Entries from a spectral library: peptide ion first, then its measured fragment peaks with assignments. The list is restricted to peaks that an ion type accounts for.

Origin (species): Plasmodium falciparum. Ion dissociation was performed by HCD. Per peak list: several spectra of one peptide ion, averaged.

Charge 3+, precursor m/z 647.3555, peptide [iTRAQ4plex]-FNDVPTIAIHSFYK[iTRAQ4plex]
x=110.071 y=6 immonium H
x=136.076 y=12 immonium Y
x=145.109 y=15 tag ion
x=181.097 y=7 int. PT-18
x=199.107 y=4 int. PT
x=225.098 y=6 int. HS
x=251.150 y=5 int. IH
x=291.215 y=51 y1
x=404.217 y=20 y5-18^2+
x=406.219 y=4 b2
x=413.223 y=4 y5^2+
x=454.279 y=40 y2
x=521.247 y=100 b3
x=592.318 y=7 a4
x=601.346 y=37 y3
x=620.316 y=86 b4
x=641.355 y=9 precursor-18^3+
x=660.878 y=6 y10^2+
x=670.367 y=7 b11^2+
x=688.379 y=74 y4
x=800.405 y=17 b6-18
x=807.422 y=6 y5-18
x=818.416 y=15 b6
x=825.437 y=26 y5
x=1002.531 y=7 b8
x=1009.558 y=5 y7
P(correct): 0.99

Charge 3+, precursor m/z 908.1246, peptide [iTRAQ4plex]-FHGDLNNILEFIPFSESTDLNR
x=110.071 y=10 immonium H
x=145.109 y=8 tag ion
x=175.119 y=15 y1
x=183.150 y=4 int. IP-28
x=211.144 y=5 int. IP
x=215.139 y=4 int. LE-28
x=217.134 y=14 int. PF-28
x=228.134 y=5 int. LN
x=229.093 y=4 int. NN
x=243.134 y=9 int. LE
x=245.128 y=8 int. PF
x=272.136 y=6 y2-17
x=289.162 y=4 y2
x=301.147 y=12 b4^2+
x=332.161 y=4 int. PFS
x=357.689 y=6 b5^2+
x=402.246 y=37 y3
x=414.710 y=28 b6^2+
x=429.237 y=7 b2
x=462.726 y=5 b7-18^2+
x=463.219 y=18 b7-17^2+
x=463.718 y=18 b7-17^2+ iso1
x=471.732 y=100 b7^2+
x=517.275 y=5 y4
x=519.763 y=5 b8-17^2+
x=528.274 y=37 b8^2+
x=583.278 y=10 y10^2+
x=584.817 y=5 b9^2+
x=585.316 y=7 b9^2+ iso1
x=601.286 y=36 b4
x=618.322 y=6 y5
x=649.338 y=9 b10^2+
x=705.354 y=18 y6
x=714.370 y=16 b5
x=828.414 y=16 b6
x=834.395 y=6 y7
x=921.428 y=18 y8
x=942.457 y=31 b7
x=1055.541 y=12 b8
x=1068.496 y=6 y9
x=1165.549 y=39 y10
P(correct): 0.99

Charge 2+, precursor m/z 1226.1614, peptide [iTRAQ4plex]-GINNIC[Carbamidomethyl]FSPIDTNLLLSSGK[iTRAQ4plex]
x=145.109 y=15 tag ion
x=174.135 y=3 a1
x=183.150 y=6 int. PI-28
x=201.124 y=2 int. LS
x=202.130 y=13 b1
x=211.145 y=6 int. PI
x=228.135 y=7 int. IN
x=229.093 y=3 int. NN
x=287.221 y=10 a2
x=291.216 y=30 y1
x=315.216 y=14 b2
x=326.172 y=7 int. PID
x=329.183 y=3 int. TNL
x=342.178 y=4 int. INN
x=348.237 y=28 y2
x=401.264 y=3 a3
x=429.259 y=33 b3
x=435.270 y=30 y3
x=504.292 y=3 y4-18
x=515.307 y=10 a4
x=522.302 y=52 y4
x=526.275 y=4 b4-17
x=541.263 y=3 int. PIDTN
x=543.302 y=100 b4
x=628.391 y=19 a5
x=635.386 y=39 y5
x=654.346 y=5 int. PIDTNL
x=656.387 y=58 b5
x=748.471 y=24 y6
x=788.423 y=8 a6
x=799.391 y=5 b6-17
x=816.419 y=24 b6
x=861.554 y=9 y7
x=935.492 y=5 a7
x=963.486 y=12 b7
x=975.597 y=6 y8
x=1022.522 y=3 a8
x=1032.510 y=8 b8-18
x=1050.517 y=17 b8
x=1076.645 y=16 y9
x=1191.675 y=9 y10
x=1401.810 y=16 y12
x=1488.844 y=4 y13
x=1489.846 y=6 y13 iso1
P(correct): 0.99